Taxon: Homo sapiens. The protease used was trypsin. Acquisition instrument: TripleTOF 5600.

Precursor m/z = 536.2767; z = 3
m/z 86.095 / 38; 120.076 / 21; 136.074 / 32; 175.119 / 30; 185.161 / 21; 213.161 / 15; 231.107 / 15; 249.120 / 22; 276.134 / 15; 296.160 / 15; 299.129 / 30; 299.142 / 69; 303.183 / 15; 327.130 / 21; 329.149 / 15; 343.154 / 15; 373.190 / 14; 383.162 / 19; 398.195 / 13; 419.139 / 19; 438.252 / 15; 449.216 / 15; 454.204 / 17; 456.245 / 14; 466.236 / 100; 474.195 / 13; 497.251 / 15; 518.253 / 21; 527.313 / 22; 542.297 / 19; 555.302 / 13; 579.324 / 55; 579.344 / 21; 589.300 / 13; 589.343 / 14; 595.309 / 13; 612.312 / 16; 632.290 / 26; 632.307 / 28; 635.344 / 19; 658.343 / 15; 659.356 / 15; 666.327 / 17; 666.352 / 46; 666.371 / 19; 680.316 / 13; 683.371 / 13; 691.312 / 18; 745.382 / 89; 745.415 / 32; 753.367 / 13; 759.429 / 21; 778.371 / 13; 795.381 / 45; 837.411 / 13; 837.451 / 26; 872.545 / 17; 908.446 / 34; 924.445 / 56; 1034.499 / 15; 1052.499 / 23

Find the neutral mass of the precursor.
Neutral mass: 1605.808 Da; formula: (m/z − 1.00728) × 3.

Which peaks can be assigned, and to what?
175.119 -> y1 +R, 303.183 -> y2 +Q, 466.236 -> y3 +Y, 579.324 -> y4 +L, 666.352 -> y5 +S, 837.411 -> y7 +GN, 924.445 -> y8 +S, 1052.499 -> y10 +GA, 213.161 -> b2 +IV, 683.371 -> b7, 449.216 -> y3-NH3, 1034.499 -> y10-H2O, 518.253 -> y10-NH3++, 595.309 -> b6-NH3, 753.367 -> b8-NH3, 86.095 -> immonium L/I, 136.074 -> immonium Y

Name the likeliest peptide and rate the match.
1. IVDNLGASGNSLYQR, probability 0.99